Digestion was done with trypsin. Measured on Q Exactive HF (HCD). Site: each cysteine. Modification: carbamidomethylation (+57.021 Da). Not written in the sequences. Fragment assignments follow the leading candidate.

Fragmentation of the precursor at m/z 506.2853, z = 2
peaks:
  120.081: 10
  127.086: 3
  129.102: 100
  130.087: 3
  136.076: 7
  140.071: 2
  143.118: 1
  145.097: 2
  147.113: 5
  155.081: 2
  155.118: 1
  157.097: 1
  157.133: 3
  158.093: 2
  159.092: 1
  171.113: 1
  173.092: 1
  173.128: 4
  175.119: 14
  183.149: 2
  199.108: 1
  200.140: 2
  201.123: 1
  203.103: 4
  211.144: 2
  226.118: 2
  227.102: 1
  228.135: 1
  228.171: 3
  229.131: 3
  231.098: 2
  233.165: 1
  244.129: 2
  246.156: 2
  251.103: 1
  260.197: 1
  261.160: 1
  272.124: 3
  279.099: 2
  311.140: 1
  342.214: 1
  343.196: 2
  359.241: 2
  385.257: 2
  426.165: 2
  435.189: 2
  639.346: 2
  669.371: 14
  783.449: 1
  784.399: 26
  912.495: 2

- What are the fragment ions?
  120.08 -> imm F, 136.08 -> imm Y, 158.09 -> y1-NH3, 175.12 -> y1, 211.14 -> b2-NH3, 228.17 -> b2, 229.13 -> y2-NH3, 246.16 -> y2, 342.21 -> y3-NH3, 343.20 -> b3, 359.24 -> y3, 426.17 -> internal-DYF, 669.37 -> y5, 784.40 -> y6, 912.50 -> y7

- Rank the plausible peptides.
  VKDYFIAR
How sure: 0.99
Other contenders: none

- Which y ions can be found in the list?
  y1, y2, y3, y5, y6 and y7.

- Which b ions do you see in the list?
  b2 and b3.

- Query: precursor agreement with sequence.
  Calculated m/z 506.2847 implies an error of +1.1 ppm.

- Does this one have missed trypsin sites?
  Missed after K2; count 1.